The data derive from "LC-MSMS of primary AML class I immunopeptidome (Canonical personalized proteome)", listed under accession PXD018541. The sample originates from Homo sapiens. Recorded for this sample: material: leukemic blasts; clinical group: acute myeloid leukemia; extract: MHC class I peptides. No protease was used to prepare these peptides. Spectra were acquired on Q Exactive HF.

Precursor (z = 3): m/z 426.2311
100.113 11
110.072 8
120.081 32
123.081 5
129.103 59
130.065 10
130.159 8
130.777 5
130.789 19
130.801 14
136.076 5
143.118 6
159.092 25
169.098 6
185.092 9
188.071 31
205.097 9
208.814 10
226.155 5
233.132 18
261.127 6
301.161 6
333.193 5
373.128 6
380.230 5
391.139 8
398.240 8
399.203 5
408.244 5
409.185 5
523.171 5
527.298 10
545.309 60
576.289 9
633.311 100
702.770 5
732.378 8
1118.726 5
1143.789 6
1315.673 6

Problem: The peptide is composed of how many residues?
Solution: Residue count: 11.

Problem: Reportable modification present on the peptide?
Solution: None to report.

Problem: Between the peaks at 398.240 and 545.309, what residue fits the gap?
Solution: The residue matching the gap of 147.069 is phenylalanine (F), residue mass 147.068.

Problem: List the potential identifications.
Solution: KPATFVGSRQW (prob. 99%)

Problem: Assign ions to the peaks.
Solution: [(120.08, "Imm-F"), (159.09, "Imm-W"), (169.10, "int(PA)"), (205.10, "y1"), (226.16, "b2"), (301.16, "int(GSR)"), (380.23, "b4-H2O"), (398.24, "b4"), (527.30, "b5-H2O"), (545.31, "b5"), (576.29, "y4"), (633.31, "y5"), (732.38, "y6")]

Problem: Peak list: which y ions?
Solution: y1, y4, y5 and y6.